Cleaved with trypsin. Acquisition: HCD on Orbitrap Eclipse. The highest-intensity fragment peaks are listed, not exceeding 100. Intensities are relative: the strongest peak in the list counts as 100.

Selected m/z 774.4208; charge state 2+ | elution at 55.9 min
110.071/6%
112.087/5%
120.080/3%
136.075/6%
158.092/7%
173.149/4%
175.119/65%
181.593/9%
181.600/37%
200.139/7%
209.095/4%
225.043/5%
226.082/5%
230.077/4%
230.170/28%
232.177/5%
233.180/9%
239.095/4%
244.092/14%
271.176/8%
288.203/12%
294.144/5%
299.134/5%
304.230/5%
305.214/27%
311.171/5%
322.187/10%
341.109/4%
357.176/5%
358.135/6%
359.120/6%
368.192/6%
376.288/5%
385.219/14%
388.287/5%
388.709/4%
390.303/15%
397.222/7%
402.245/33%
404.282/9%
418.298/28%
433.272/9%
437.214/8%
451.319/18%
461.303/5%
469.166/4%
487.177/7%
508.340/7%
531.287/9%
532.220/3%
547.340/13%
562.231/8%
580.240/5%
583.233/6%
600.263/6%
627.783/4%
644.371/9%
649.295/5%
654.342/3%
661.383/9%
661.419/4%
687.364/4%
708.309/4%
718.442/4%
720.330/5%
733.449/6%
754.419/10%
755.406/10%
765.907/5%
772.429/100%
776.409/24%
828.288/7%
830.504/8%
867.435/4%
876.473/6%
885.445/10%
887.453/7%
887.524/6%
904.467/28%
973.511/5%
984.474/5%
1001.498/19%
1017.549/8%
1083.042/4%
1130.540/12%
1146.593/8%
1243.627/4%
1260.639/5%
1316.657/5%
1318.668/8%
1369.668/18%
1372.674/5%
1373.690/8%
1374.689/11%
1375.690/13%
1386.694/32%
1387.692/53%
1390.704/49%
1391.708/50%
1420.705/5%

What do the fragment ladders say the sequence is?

For precursor m/z 774.4208 and charge 2+: neutral mass 1546.827 Da.

From the C-terminus, the y series, with water plus one proton (19.018) as its origin:
y1 175.119: +156.101 = R
y2 288.203: +113.084 = L/I
y3 402.245: +114.042 = N
y4 531.287: +129.042 = E
y5 644.371: +113.084 = L/I
y6 772.429: +128.058 = Q
y7 887.453: +115.024 = D
y8 1001.498: +114.045 = N
y9 1130.540: +129.042 = E
Gap from the last y ion to MH+: 417.29 = L/I with the terminal +304.21

With a proton (1.007) as the starting point, the b ladder from the N-terminus reads:
b1 418.298: +417.291 = L/I with the terminal +304.21
b2 547.340: +129.042 = E
b3 661.383: +114.043 = N
b4 776.409: +115.026 = D
b5 904.467: +128.058 = Q
b6 1017.549: +113.082 = L/I
b7 1146.593: +129.044 = E
b8 1260.639: +114.046 = N
The gap from the last b ion to the whole peptide (MH+, less water) is 269.18, which corresponds to possibly L/I + R (order not shown)

The peptide matched here is [+304.2071]-LENDQIENLR; its mass is calculated as 1546.828 Da. Telling L from I takes more than these masses.

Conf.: confident
Assigned peaks: 772.429 is y6 | 175.119 is y1 | 402.245 is y3 | 418.298 is b1 | 904.467 is b5 | 305.214 is tag ion | 776.409 is b4 | 1001.498 is y8 | 390.303 is a1 | 385.219 is y3-NH3 | 244.092 is EN internal | 547.340 is b2 | 288.203 is y2 | 1130.540 is y9 | 754.419 is y6-H2O | 755.406 is y6-NH3 | 661.383 is b3 | 531.287 is y4 | 644.371 is y5 | 1017.549 is b6 | 271.176 is y2-NH3 | 1146.593 is b7 | 158.092 is y1-NH3 | 887.453 is y7 | 487.177 is ENDQ internal | 358.135 is NDQ internal | 876.473 is a5 | 359.120 is END internal | 765.907 is precursor-NH3^2+ | 357.176 is DQI internal | 226.082 is EN-H2O internal | 984.474 is y8-NH3 | 1260.639 is b8 | 112.087 is imm(R-NH3) | 230.077 is ND internal | 341.109 is END-H2O internal